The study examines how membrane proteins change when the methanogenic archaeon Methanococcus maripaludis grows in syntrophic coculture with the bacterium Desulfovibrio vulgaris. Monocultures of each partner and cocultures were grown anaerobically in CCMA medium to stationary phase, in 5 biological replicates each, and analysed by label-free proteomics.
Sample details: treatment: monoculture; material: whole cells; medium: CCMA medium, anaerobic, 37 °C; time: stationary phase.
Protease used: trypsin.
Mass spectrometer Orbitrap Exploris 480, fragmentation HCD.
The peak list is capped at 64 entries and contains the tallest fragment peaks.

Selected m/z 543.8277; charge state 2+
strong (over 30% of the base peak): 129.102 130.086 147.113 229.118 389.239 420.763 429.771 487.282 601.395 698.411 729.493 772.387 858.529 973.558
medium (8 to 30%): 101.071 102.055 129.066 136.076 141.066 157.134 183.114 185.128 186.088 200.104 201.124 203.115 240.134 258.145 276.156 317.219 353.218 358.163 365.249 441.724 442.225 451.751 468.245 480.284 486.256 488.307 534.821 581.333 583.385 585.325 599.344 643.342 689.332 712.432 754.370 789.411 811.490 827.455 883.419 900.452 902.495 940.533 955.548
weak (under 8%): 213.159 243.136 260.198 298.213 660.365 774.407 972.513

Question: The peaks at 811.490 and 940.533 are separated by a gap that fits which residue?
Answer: A residue mass of 129.043, that of glutamate (E), matches the observed gap of 129.043.

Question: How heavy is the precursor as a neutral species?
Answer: Computed: 1085.641 Da. Method: (m/z − 1.00728) × 2.

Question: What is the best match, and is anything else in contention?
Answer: IDEKLVLEK
Match confidence: near certain

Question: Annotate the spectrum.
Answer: 102.055 -> imm. E, 129.102 -> y(1)-H2O, 130.086 -> y(1)-NH3, 147.113 -> y(1), 201.124 -> a(2), 213.159 -> internal LV, 229.118 -> b(2), 243.136 -> internal LE, 258.145 -> y(2)-H2O, 276.156 -> y(2), 358.163 -> b(3), 365.249 -> y(6)(2+), 389.239 -> y(3), 420.763 -> y(7)-H2O(2+), 429.771 -> y(7)(2+), 468.245 -> b(4)-H2O, 486.256 -> b(4), 487.282 -> y(8)(2+), 488.307 -> y(4), 534.821 -> precursor-H2O(2+), 581.333 -> b(5)-H2O, 583.385 -> y(5)-H2O, 599.344 -> b(5), 601.395 -> y(5), 698.411 -> b(6), 729.493 -> y(6), 811.490 -> b(7), 858.529 -> y(7), 940.533 -> b(8), 955.548 -> y(8)-H2O, 973.558 -> y(8)
Further peaks fit a co-eluting peptide: GGAQEYYGIK (2+), giving 186.088 -> b(3), 260.198 -> y(2), 317.219 -> y(3), 480.284 -> y(4), 643.342 -> y(5), 772.387 -> y(6), 900.452 -> y(7)